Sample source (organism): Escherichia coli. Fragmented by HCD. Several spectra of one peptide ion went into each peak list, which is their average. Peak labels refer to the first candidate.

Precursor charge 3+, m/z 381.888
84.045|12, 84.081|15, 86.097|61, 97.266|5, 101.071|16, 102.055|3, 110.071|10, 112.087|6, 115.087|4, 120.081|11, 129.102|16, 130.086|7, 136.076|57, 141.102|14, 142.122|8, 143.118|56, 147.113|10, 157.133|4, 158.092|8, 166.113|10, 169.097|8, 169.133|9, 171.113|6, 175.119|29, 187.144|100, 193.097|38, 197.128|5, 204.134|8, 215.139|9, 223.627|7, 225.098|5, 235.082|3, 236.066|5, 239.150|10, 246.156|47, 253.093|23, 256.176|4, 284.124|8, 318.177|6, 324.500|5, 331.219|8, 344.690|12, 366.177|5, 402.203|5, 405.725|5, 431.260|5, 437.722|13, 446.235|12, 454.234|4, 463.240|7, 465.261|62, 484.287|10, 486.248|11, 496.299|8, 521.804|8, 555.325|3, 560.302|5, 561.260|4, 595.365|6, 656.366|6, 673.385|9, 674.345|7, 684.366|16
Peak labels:
84.045	immonium E-H2O
86.097	immonium L/I
102.055	immonium E
112.087	immonium R-NH3
158.092	y1-NH3
175.119	y1
187.144	a2
197.128	b2-H2O
215.139	b2
246.156	y2
256.176	internal-VR
446.235	y4
465.261	y8²⁺
484.287	internal-VRID
521.804	y9²⁺
561.260	y5
674.345	y6
Best candidate: TIVRIDAEAR (prob. 0.99)
PTMs: none; Elemental formula: C48H86N16O16; Calculated monoisotopic mass: 1142.6408 Da; Matched intensity: 43%; Protein: RutC family protein YoaB (yoaB, P0AEB7); Protein positions: 2-11; Species: Escherichia coli; Residues whose order the peaks leave open: V3-R4, A7-E8